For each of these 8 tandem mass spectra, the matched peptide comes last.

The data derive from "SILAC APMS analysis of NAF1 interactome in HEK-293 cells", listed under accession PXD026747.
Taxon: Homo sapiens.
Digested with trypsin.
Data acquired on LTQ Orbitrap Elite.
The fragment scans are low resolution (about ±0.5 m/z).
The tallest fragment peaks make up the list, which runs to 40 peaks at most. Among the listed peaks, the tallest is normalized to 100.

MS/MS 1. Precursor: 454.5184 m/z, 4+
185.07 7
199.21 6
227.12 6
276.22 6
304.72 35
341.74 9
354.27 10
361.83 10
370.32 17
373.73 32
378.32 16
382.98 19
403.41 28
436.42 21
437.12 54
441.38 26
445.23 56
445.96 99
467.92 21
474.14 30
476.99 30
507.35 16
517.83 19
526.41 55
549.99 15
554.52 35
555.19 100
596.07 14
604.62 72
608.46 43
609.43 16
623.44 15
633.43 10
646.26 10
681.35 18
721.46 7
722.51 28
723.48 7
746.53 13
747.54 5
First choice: R[+6.0201]K[+4.0251]EPSSLGSVGVTEINK[+4.0251]
Probability: 99%
Next best: none
Mass error: +0.0 ppm
Bonds covered: 6 of 16
Source protein: Uncharacterized protein C1orf226 (C1orf226, A1L170)
Residues: 68-84
Peak labels: b5++ or y5++ 304.72, y6++ 354.27, y3 378.32, y7++ 382.98, b12+++ 403.41, b13+++ 437.12, b9++ 476.99, y4 507.35, b10++ 526.41, b11++ 555.19, y12++ or b12++ 604.62, y5 or b5 608.46, y7-H2O 746.53

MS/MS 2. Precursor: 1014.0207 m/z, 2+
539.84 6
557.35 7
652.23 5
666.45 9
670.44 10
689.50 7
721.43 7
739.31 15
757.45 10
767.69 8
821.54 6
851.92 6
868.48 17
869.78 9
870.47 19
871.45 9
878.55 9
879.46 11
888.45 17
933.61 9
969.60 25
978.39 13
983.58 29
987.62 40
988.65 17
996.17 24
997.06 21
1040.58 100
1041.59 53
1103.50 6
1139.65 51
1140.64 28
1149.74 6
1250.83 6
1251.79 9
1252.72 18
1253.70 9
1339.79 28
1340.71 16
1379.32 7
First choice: SALSSELSLVGDTTGDTLEK[+4.0251]
Probability: 90%
Next best: none
Mass error: +0.6 ppm
Bonds covered: 8 of 19
Source protein: CREB-binding protein (CREBBP, Q92793)
Residues: 2418-2437
Peak labels: b6-H2O 557.35, y6 666.45, b7-H2O 670.44, b8-H2O 757.45, y8 868.48, b9-H2O 870.47, b9-H2O iso1 871.45, y17++ 878.55, b9 888.45, b10-H2O 969.60, y9 983.58, b10 987.62, b10 iso1 988.65, y10 1040.58, y10 iso1 1041.59, y11 1139.65, y11 iso1 1140.64, y12 1252.72, y12 iso1 1253.70, y13 1339.79, y13 iso1 1340.71

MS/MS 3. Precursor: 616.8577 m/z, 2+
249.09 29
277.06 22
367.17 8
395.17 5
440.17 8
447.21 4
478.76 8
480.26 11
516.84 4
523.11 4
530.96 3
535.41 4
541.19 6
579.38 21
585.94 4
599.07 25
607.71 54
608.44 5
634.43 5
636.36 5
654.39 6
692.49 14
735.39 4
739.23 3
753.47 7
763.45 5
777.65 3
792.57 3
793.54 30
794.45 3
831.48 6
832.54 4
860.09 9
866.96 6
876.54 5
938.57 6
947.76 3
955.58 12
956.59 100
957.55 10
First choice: YLYTLVITDK[+4.0251]
Probability: 99%
Next best: none
Mass error: +0.5 ppm
Bonds covered: 7 of 9
Source protein: Large ribosomal subunit protein eL38 (RPL38, P63173)
Residues: 41-50
Peak labels: a2 or y2-NH3 249.09, b2 277.06, y3 367.17, b3 440.17, y8++ 478.76, y4 480.26, y9++ 535.41, b4 541.19, y5 579.38, prec-H2O++ 607.71, b5-H2O 636.36, b5 654.39, y6 692.49, b6-H2O 735.39, b6 753.47, y7 793.54, y7 iso1 794.45, y8-H2O 938.57, y8 956.59, y8 iso1 957.55

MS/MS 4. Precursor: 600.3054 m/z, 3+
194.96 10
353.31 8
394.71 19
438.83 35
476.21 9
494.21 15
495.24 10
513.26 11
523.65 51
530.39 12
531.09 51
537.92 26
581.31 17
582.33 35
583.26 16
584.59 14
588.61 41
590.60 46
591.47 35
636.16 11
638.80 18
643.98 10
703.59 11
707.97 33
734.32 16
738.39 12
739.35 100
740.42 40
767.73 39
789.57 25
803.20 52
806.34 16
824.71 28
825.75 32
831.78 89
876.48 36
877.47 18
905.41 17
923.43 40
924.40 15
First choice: HGAGAEISTVHPEQYAK[+4.0251]
Probability: 99%
Next best: none
Mass error: -0.2 ppm
Bonds covered: 11 of 16
Source protein: Phosphatidylinositol 5-phosphate 4-kinase type-2 gamma (PIP4K2C, Q8TBX8)
Residues: 394-410
Peak labels: b2 194.96, b8-H2O++ 353.31, y7++ 438.83, y4 513.26, b11++ 531.09, y10++ 582.33, b7 636.16, y11++ 638.80, b13++ 643.98, y12++ 703.59, b14++ 707.97, y6 739.35, y6 iso1 740.42, y14++ 767.73, b15++ 789.57, y15++ 803.20, b9-H2O 806.34, y16++ 831.78, y7 876.48, y7 iso1 877.47, b10-H2O 905.41, b10 923.43, b10 iso1 924.40

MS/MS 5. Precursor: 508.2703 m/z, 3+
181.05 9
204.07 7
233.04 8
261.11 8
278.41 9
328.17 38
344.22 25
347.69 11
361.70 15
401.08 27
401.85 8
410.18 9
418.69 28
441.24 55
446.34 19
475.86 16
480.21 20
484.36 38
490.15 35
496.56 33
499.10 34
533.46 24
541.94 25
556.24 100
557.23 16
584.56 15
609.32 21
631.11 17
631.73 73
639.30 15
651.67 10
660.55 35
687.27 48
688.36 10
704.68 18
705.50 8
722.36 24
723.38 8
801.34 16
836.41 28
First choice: AK[+4.0251]FEELNMDLFR[+6.0201]
Probability: 99%
Next best: none
Mass error: -0.3 ppm
Bonds covered: 9 of 11
Source protein: Endoplasmic reticulum chaperone BiP (HSPA5, P11021)
Residues: 325-336
Peak labels: y1 181.05, b2 204.07, y2 328.17, y5++ 344.22, b6++ 361.70, y6++ 401.08, b7++ 418.69, y3 441.24, b4 480.21, b8++ 484.36, b9++ 541.94, y4 556.24, y4 iso1 557.23, b5 609.32, y10++ 660.55, y5 687.27, y5 iso1 688.36, b6 722.36, b6 iso1 723.38, y6 801.34, b7 836.41

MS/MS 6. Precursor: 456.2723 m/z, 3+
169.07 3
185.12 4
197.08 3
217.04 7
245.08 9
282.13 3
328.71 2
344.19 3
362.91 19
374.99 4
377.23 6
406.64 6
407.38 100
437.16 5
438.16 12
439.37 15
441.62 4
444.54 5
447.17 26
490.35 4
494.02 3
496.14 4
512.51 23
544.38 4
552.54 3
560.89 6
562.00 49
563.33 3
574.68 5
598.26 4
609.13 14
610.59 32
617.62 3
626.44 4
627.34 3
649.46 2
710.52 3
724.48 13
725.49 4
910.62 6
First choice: FPVISVPHLPEK[+4.0251]
Probability: 99%
Next best: none
Mass error: -0.6 ppm
Bonds covered: 8 of 11
Source protein: Sorting nexin-18 (SNX18, Q96RF0)
Residues: 327-338
Peak labels: b2 245.08, b3 344.19, y6++ 362.91, y3 377.23, y11+++ 407.38, b8++ or b4-H2O 439.37, y8-H2O++ or y8-NH3++ 447.17, y4 490.35, y9++ 512.51, y10++ 562.00, b11++ 609.13, y11++ 610.59, y6 724.48, y6 iso1 725.49, y8 910.62

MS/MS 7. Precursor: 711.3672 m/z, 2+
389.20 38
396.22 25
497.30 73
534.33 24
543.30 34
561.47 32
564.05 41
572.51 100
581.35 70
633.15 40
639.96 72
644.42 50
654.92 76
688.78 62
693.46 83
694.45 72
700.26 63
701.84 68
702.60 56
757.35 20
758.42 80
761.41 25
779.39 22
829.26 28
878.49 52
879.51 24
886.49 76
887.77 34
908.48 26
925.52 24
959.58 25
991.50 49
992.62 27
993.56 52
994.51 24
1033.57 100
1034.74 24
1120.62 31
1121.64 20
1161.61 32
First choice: IFQFQNFTNTR[+6.0201]
Probability: 99%
Next best: none
Mass error: +0.3 ppm
Bonds covered: 8 of 10
Source protein: Pre-rRNA-processing protein TSR1 homolog (TSR1, Q2NL82)
Residues: 527-537
Peak labels: b3 389.20, y3 396.22, y4 497.30, y9++ 581.35, y5 644.42, y10++ 654.92, y6 758.42, b6-NH3 761.41, y7 886.49, b7-NH3 908.48, b7 925.52, y8 1033.57, y8 iso1 1034.74, y9 1161.61

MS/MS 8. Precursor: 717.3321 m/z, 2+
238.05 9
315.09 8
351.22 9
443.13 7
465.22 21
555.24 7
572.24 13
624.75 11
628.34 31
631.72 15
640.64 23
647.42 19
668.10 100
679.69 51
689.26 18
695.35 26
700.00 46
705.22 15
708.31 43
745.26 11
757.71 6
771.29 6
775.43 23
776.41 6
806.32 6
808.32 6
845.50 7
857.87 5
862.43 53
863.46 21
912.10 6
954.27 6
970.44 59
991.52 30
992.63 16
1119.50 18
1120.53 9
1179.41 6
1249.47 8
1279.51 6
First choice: GPC[+57.0215]QESFYNLGR[+6.0201]
Probability: 99%
Next best: none
Mass error: -0.3 ppm
Bonds covered: 10 of 11
Source protein: General transcription factor 3C polypeptide 3 (GTF3C3, Q9Y5Q9)
Residues: 808-819
Peak labels: y2 238.05, b3 315.09, y3 351.22, b4 443.13, y4 465.22, b5-NH3 555.24, b5 572.24, y5 628.34, y10++ 640.64, y11++ 689.26, prec-H2O++ 708.31, y6 775.43, y6 iso1 776.41, b7 806.32, y7-NH3 845.50, y7 862.43, y7 iso1 863.46, y8 991.52, y8 iso1 992.63, y9 1119.50, y9 iso1 1120.53, b10-NH3 1179.41, y10 1279.51